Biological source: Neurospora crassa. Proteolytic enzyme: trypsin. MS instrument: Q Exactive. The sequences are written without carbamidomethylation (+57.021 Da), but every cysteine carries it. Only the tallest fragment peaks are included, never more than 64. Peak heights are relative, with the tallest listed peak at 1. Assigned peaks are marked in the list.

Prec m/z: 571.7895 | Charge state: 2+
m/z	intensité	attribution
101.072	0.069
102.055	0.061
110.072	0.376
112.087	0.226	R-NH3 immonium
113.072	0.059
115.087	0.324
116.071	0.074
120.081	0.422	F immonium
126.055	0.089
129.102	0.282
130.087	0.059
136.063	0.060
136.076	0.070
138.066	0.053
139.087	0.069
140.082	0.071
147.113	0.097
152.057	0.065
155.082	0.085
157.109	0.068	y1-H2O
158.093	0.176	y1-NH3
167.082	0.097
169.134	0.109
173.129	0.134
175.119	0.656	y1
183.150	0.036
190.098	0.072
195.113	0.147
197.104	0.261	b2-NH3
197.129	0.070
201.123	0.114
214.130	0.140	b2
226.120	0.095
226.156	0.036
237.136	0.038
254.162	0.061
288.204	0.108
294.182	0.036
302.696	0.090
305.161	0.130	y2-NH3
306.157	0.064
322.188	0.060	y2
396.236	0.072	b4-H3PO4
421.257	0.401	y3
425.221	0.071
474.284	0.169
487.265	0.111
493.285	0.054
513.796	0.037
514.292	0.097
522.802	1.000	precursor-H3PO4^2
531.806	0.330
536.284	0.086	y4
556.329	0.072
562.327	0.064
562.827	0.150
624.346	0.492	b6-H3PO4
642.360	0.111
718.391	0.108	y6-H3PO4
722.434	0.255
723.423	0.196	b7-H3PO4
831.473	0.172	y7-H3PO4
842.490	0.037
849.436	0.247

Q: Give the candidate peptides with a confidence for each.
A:
1. GRLS[Phospho]LDVFR (99%)

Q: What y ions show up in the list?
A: y1, y2, y3 and y4.

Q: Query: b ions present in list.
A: b2.

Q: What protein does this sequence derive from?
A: HCP-like protein (NCU03054, Q7SCK7), residues 236 to 244.